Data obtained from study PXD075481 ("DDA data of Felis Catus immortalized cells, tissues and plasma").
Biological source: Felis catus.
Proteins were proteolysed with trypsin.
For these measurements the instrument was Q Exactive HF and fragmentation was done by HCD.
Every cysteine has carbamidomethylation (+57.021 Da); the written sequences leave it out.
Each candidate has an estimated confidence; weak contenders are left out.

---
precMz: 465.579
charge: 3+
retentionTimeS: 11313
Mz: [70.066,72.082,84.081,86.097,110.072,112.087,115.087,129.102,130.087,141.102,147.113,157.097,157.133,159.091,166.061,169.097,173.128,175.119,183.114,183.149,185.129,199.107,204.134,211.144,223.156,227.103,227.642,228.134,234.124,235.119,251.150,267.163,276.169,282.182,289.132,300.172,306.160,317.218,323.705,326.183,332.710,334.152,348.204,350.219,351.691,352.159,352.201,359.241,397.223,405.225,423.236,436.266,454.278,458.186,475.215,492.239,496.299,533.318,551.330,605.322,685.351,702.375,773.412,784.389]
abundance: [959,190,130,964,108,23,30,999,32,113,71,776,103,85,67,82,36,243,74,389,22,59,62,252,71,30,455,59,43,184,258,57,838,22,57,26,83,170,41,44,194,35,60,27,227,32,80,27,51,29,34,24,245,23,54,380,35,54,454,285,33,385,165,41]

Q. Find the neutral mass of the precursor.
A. The m/z less the proton mass (1.00728), all multiplied by 3, is 1393.715 Da.

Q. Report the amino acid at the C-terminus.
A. Arginine, symbol R.

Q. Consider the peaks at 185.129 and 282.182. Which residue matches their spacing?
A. Delta = 97.053; match: proline (P) (residue mass 97.053).

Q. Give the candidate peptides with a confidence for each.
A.
1. ALPESLCQHALR | 99%

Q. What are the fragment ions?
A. 70.07 imm P, 86.10 imm L/I, 110.07 imm H, 112.09 imm R-NH3, 157.13 a2, 175.12 y1, 185.13 b2, 282.18 b3, 359.24 y3, 496.30 y4, 784.39 y6

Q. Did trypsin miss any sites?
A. None present.

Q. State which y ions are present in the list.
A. y1, y3, y4 and y6.

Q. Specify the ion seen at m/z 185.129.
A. For m/z 185.129, the assignment is b2: the first 2 residues (AL), charge 1+.

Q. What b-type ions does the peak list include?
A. b2 and b3.